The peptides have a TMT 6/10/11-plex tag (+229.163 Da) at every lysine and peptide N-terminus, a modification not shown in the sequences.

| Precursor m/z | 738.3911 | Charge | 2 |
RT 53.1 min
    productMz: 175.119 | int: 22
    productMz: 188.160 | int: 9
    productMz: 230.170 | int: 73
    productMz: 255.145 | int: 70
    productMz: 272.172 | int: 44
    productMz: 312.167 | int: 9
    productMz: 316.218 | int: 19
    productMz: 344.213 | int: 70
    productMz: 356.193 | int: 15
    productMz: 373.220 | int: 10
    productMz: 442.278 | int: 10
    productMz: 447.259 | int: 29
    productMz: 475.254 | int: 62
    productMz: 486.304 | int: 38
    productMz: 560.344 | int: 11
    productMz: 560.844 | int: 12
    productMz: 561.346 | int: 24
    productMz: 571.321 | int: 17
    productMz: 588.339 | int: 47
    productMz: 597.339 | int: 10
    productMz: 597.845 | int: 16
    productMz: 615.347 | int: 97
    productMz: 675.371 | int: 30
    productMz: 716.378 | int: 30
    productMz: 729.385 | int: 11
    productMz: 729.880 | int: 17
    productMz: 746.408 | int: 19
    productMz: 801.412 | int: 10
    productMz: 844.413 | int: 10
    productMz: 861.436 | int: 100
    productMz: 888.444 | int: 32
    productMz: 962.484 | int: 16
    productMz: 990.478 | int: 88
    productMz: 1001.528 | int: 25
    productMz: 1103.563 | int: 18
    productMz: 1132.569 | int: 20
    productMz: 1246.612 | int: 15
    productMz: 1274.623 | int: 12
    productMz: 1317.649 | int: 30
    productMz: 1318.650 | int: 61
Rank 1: NMLSADEITPR (firm, 99%)
Elemental formula: C59[13C]4H107N16[15N]O21S | Mass error: +1.6 ppm | Explained intensity: 81% | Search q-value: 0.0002 | From protein: Serine protease inhibitor 88Ea (Spn88Ea, Q9VFC2) | Organism: Drosophila melanogaster | Order not fixed by the main ion series: none
Peak assignments: b6 = 861.436, y5 = 615.347, b7 = 990.478, intact tag = 230.170, y2-NH3 = 255.145, b1 = 344.213, b2 = 475.254, b3 = 588.339, y2 = 272.172, y4 = 486.304, y8 = 888.444, b4 = 675.371, a2 = 447.259, y9 = 1001.528, y1 = 175.119, y10 = 1132.569, b5 = 746.408, a1 = 316.218, b8 = 1103.563, precursor-NH3++ = 729.880, a7 = 962.484, y3-NH3 = 356.193, precursor-H2O++ = 729.385, a3 = 560.344, b6-NH3 = 844.413, y3 = 373.220, y5-H2O = 597.339, y7 = 801.412

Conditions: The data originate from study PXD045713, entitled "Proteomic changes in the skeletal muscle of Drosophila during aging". The sample comes from Drosophila melanogaster. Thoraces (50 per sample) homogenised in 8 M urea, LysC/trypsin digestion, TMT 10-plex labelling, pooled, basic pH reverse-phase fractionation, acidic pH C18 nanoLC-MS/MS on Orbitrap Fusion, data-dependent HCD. Conditions of this sample: run type: fraction series; strain: w1118; material: thorax (skeletal muscle), male; mixed conditions: age 1 week and 8 weeks; fraction: 15. Digestion of the proteins employed trypsin. Run on Orbitrap Fusion, fragmented with HCD.